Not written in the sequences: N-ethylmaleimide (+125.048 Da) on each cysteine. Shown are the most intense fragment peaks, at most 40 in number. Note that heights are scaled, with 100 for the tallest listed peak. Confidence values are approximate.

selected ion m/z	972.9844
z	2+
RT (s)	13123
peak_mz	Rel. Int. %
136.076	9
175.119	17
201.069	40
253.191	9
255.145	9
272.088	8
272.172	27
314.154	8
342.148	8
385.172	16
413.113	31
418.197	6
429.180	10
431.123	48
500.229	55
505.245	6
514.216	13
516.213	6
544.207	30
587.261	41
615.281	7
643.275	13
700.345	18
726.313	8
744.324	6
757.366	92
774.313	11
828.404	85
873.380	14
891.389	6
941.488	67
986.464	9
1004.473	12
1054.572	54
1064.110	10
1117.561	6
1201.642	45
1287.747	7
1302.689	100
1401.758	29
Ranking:
  DSCLVTFLLAGISCPR	99%
Modifications: only the fixed ones; Molecular formula: C86H137N21O26S2; Calculated mass: 1943.9485 Da; Explained intensity: 86%; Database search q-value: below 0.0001
Fragment annotation: 1302.69 y11; 757.37 y6; 828.40 y7; 941.49 y8; 500.23 y3; 1054.57 y9; 431.12 b3; 1201.64 y10; 587.26 y4; 413.11 b3-H2O; 544.21 b4; 1401.76 y12; 272.17 y2; 700.35 y5; 175.12 y1; 873.38 b7-H2O; 643.28 b5; 1004.47 b8; 429.18 int(SCL); 255.15 y2-NH3; 986.46 b8-H2O; 726.31 b6-H2O; 314.15 int(CL-CO); 342.15 int(CL); 615.28 a5; 891.39 b7; 744.32 b6; 516.21 a4; 1117.56 b9

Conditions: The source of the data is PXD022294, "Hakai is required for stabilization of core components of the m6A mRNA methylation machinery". Sample origin: Drosophila melanogaster. Digestion of the proteins employed trypsin. Spectra were recorded on Q Exactive Plus using HCD fragmentation.